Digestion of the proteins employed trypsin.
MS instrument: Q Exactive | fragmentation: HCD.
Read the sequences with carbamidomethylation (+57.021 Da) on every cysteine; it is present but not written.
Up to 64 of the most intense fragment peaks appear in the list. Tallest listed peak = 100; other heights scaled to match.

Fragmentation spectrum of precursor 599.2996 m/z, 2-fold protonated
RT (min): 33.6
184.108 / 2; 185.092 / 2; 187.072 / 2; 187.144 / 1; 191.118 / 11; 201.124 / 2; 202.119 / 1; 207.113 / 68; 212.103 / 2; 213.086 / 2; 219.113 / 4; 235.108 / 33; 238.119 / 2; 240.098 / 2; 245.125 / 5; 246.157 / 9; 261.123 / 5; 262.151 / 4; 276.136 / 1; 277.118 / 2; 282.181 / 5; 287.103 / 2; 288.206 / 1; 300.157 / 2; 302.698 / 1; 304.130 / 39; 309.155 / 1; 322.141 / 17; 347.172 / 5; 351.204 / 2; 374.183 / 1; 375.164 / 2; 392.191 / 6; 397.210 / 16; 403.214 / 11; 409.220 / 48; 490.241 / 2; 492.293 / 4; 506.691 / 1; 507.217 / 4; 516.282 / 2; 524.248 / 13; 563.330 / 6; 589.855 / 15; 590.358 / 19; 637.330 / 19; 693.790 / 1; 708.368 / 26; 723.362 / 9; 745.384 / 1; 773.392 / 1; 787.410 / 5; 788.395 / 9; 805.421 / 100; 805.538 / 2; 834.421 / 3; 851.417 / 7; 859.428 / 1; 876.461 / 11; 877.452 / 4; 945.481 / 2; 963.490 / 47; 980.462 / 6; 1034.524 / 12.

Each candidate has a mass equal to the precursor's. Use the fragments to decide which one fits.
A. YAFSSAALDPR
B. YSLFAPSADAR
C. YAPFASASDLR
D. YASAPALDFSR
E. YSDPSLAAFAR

Pick D, YASAPALDFSR.

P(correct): 99%
Fragment annotation:
- 262.151: y2
- 409.220: y3
- 524.248: y4
- 637.330: y5
- 708.368: y6
- 805.421: y7
- 403.214: y7++
- 876.461: y8
- 963.490: y9
- 1034.524: y10
- 235.108: b2
- 322.141: b3
- 245.125: y2-NH3
- 392.191: y3-NH3
- 507.217: y4-NH3
- 787.410: y7-H2O
- 788.395: y7-NH3
- 859.428: y8-NH3
- 945.481: y9-H2O
- 304.130: b3-H2O
- 375.164: b4-H2O
- 207.113: a2
- 282.181: internal PAL
- 300.157: internal ALD
- 397.210: internal PALD